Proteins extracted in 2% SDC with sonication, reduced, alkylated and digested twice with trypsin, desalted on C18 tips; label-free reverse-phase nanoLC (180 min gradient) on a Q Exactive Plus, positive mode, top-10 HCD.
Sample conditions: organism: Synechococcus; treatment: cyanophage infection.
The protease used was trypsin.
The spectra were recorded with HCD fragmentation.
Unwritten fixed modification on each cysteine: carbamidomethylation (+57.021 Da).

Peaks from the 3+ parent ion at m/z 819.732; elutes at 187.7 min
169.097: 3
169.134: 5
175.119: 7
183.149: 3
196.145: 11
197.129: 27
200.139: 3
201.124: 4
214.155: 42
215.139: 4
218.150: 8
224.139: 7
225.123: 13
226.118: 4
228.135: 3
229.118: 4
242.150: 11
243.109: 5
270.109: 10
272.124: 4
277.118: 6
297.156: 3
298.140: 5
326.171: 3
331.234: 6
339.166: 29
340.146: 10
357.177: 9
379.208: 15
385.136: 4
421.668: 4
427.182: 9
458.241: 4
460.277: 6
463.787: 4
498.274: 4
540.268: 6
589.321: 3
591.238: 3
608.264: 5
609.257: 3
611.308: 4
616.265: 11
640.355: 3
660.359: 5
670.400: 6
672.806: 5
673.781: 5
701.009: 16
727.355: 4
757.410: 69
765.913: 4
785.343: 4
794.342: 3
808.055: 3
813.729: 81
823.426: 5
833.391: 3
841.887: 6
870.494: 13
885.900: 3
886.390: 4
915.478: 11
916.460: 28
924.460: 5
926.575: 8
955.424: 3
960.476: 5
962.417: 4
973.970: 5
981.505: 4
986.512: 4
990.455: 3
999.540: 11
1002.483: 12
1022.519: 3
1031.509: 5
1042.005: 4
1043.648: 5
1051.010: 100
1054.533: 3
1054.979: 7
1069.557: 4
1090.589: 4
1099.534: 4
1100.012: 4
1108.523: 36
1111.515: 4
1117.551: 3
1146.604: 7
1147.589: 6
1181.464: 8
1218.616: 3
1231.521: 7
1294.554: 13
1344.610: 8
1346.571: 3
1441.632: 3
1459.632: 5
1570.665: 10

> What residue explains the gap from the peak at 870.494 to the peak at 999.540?
The interval measures 129.046 and matches glutamate (E), residue mass 129.043.

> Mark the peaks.
mz,ion
169.10,internal PA
200.14,y2-H2O+
201.12,y2-NH3+
214.16,a2+
218.15,y2+
224.14,b2-H2O+
225.12,b2-NH3+
229.12,internal ID
242.15,b2+
270.11,internal DPG
277.12,internal FE
298.14,internal PAE
326.17,internal IDP
331.23,y3+
339.17,b3-H2O+
357.18,b3+
379.21,y7++
385.14,internal DPGD
427.18,internal PAEE
460.28,y4+
540.27,internal PAEEL
589.32,y5+
591.24,b11-NH3++
608.26,b6-H2O+
609.26,b6-NH3+
611.31,internal PAEELA
660.36,y6+
701.01,y19+++
757.41,y7+
765.91,y13++
785.34,b14-H2O++
813.73,prec-H2O+++
823.43,y14++
841.89,b15-H2O++
870.49,y8+
916.46,y16++
973.97,y17++
990.46,b18-H2O++
999.54,y9+
1002.48,y18++
1042.01,y19-H2O++
1051.01,y19++
1054.98,b19-H2O++
1100.01,y20-NH3++
1108.52,y20++
1111.52,b20-H2O++
1146.60,y10+
1181.46,b11-NH3+
1294.55,b12-NH3+
1441.63,b13-NH3+
1570.67,b14-NH3+

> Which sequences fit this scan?
QIDPGDGEDRDLFELPAEELAK (prob. 99%)